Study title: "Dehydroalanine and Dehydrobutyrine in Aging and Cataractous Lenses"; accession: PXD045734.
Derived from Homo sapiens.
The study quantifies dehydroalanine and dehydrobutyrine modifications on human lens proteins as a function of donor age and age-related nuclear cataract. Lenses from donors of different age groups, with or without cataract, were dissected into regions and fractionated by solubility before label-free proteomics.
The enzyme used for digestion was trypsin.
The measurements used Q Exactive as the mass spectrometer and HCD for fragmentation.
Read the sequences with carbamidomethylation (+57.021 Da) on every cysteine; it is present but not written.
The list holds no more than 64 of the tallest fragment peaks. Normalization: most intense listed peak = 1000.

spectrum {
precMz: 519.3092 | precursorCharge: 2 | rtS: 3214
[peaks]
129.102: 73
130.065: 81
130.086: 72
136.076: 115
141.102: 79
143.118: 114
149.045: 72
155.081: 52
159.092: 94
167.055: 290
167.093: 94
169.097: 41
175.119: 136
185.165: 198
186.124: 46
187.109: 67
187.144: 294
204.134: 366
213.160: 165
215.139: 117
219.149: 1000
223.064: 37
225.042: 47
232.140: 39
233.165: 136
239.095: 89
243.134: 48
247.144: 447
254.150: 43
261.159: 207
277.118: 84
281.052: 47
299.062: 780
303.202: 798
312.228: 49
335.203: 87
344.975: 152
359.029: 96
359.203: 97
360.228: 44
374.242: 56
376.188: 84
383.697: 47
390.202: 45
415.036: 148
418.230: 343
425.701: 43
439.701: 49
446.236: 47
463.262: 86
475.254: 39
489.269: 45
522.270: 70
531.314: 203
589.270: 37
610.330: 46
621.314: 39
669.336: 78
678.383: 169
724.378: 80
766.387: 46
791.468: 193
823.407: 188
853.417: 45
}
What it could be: none found
Observed mass: 1036.604 Da